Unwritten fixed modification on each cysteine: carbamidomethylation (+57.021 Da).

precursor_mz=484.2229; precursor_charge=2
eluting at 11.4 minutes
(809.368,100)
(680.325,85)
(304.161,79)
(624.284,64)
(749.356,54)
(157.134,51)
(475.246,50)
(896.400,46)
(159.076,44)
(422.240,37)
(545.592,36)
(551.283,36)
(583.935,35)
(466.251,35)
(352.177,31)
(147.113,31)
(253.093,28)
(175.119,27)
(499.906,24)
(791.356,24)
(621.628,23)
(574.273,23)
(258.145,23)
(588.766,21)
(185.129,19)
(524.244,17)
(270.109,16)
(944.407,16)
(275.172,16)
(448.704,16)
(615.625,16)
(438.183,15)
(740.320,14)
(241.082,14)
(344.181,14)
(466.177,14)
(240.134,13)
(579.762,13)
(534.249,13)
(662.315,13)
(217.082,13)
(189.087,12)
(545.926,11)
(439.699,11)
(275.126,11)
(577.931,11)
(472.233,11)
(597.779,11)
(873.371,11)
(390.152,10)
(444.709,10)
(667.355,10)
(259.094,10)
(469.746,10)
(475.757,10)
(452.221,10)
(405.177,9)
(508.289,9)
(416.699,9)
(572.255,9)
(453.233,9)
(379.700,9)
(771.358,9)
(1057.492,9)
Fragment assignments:
147.113 y(1) +K
275.172 y(2) +Q
422.240 y(3) +F
551.283 y(4) +E
680.325 y(5) +E
809.368 y(6) +E
896.400 y(7) +S
448.704 y(7)++
159.076 b(2) +AS
258.145 y(2)-NH3
662.315 y(5)-H2O
791.356 y(6)-H2O
439.699 y(7)-H2O++
270.109 b(3)-H2O
405.177 internal EFQ
Match: ASEEEFQK
Confidence: 99%
Runners-up: none found
Mods: none | Formula: C41H62N10O17 | Calculated mass: 966.4294 Da | Precursor mass error: +1.9 ppm | Explained intensity: 34% | Cleavages seen: 7 of 7 | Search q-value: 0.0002 | Protein: RNA recognition motif-containing protein (TGME49_236540, S8EZK4) | Protein positions: 129-136 | Species: Toxoplasma gondii | Residues whose order the peaks leave open: none

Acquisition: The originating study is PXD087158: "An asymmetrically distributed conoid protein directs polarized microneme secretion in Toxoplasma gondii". Species of origin: Toxoplasma gondii ME49. Sample details: extract: streptavidin enrichment of biotinylated proteins, in-gel tryptic digest. The digest was prepared with trypsin.